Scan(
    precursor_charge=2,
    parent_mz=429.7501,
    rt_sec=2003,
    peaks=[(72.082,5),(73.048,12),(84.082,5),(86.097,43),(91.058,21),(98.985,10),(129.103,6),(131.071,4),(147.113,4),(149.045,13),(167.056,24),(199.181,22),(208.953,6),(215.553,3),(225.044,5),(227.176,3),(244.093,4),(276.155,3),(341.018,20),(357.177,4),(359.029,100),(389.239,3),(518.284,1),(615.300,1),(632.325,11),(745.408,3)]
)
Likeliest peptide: LINELEK
Est. probability: 90%
Other possibilities: IINEIEK 5%
PTMs: none
Formula: C38H67N9O13
Calculated mass: 857.4858 Da
Error: -0.2 ppm
Measured neutral mass: 857.486 Da
Order taken from the database: none
Assigned peaks under the best match: L/I immonium at 86.10; a2 at 199.18; y5 at 632.33; y1-18 at 129.10; K-17 immonium at 84.08; y1 at 147.11; internal INE at 357.18; y6 at 745.41; y2 at 276.16; y3 at 389.24; b2 at 227.18; y5-17 at 615.30; y4 at 518.28

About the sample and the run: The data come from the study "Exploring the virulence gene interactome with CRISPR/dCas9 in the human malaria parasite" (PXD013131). Material from Plasmodium falciparum 3D7 was analysed. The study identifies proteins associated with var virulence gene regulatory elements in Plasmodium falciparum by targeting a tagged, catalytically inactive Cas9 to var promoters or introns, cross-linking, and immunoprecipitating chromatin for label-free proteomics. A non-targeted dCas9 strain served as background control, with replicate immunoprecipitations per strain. The peptides come from proteins digested with trypsin. Acquisition: HCD on Q Exactive HF-X.